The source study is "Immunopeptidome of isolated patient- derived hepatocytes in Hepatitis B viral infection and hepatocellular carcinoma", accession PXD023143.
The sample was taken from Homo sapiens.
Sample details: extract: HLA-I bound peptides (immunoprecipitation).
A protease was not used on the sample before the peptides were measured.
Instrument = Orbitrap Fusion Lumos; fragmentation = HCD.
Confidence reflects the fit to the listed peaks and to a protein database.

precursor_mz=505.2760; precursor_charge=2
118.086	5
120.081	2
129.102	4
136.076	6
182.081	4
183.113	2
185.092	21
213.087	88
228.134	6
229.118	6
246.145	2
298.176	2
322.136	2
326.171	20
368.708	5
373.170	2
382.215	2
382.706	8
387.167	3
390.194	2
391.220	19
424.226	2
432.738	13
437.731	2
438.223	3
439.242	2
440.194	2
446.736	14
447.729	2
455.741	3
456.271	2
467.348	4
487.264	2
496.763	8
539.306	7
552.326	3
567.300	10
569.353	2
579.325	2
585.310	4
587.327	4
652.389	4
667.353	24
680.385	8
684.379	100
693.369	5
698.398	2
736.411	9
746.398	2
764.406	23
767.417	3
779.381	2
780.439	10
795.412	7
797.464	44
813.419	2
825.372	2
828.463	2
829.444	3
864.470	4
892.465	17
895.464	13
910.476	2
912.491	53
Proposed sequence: PDLPRNAQV
Certainty: confident, 99%
Modifications: none
Theoretical neutral mass: 1008.5352 Da
Mass error: +2.2 ppm
Share of listed intensity explained: 79%
Backbone bonds with an ion: 8 of 8
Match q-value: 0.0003
Identified fragments:
y(1)	118.086
y(2)	246.145
y(5)	587.327
y(6)	684.379
y(7)	797.464
y(8)	912.491
b(2)	213.087
b(3)	326.171
b(5)	579.325
b(6)	693.369
b(7)	764.406
b(7)²⁺	382.706
b(8)	892.465
b(8)²⁺	446.736
y(2)-H2O	228.134
y(2)-NH3	229.118
y(6)-NH3	667.353
y(7)-NH3	780.439
y(8)-NH3	895.464
b(7)-H2O	746.398
b(8)-H2O²⁺	437.731
b(8)-NH3²⁺	438.223
a(2)	185.092
a(3)	298.176
a(7)	736.411
a(8)	864.470
parent-NH3²⁺	496.763
int(PRNA)	439.242
int(PRNAQ)	567.300